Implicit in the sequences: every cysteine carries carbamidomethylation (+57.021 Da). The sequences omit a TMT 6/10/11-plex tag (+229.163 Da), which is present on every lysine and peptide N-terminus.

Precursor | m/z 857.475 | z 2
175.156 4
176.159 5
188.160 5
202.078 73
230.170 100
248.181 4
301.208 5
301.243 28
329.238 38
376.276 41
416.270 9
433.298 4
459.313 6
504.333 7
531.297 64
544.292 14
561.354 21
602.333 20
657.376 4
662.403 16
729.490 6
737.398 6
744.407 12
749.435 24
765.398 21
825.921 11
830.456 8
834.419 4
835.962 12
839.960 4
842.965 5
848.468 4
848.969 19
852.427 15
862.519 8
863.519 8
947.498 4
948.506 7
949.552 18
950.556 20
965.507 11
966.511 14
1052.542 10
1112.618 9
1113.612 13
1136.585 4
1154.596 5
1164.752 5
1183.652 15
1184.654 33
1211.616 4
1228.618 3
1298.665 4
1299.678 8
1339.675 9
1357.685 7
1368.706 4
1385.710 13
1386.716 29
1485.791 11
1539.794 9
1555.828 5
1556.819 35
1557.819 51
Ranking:
  VSDAYSLSTGQK - 0.99
Mods: only the fixed ones
Elemental formula: C69[13C]8H126N16[15N]2O25
Theoretical neutral mass: 1712.9351 Da
Share of listed intensity explained: 55%
Bond coverage: 11 of 11
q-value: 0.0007
Protein: UvrABC system protein A (uvrA, A0A411DID4)
Position in protein: 119-130
Measured neutral mass: 1712.935 Da
Residues whose order the peaks leave open: none
Fragment matches:
175.156 4 unknown
176.159 5 unknown
188.160 5 unknown
202.078 73 unknown
230.170 100 cleaved tag
248.181 4 unknown
301.208 5 unknown
301.243 28 a1
329.238 38 b1
376.276 41 y1
416.270 9 b2
433.298 4 unknown
459.313 6 unknown
504.333 7 y2
531.297 64 b3
544.292 14 unknown
561.354 21 y3
602.333 20 b4
657.376 4 unknown
662.403 16 y4
729.490 6 unknown
737.398 6 a5
744.407 12 unknown
749.435 24 y5
765.398 21 b5
825.921 11 unknown
830.456 8 unknown
834.419 4 b6-H2O
835.962 12 unknown
839.960 4 unknown
842.965 5 unknown
848.468 4 prec-H2O^2+
848.969 19 unknown
852.427 15 b6
862.519 8 y6
863.519 8 y6 isotope
947.498 4 b7-H2O
948.506 7 unknown
949.552 18 y7
950.556 20 y7 isotope
965.507 11 b7
966.511 14 b7 isotope
1052.542 10 b8
1112.618 9 y8
1113.612 13 unknown
1136.585 4 unknown
1154.596 5 unknown
1164.752 5 unknown
1183.652 15 y9
1184.654 33 unknown
1211.616 4 unknown
1228.618 3 unknown
1298.665 4 unknown
1299.678 8 unknown
1339.675 9 unknown
1357.685 7 unknown
1368.706 4 unknown
1385.710 13 y11
1386.716 29 unknown
1485.791 11 unknown
1539.794 9 unknown
1555.828 5 unknown
1556.819 35 unknown
1557.819 51 unknown

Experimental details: Origin (species): Chryseobacterium sp. P567. Experimental condition: strain: WX1; material: cells; time: 24 h; medium: doxycycline degradation medium. Proteolysis: trypsin. Fragmentation was carried out by HCD, with Orbitrap Exploris 480 as the instrument.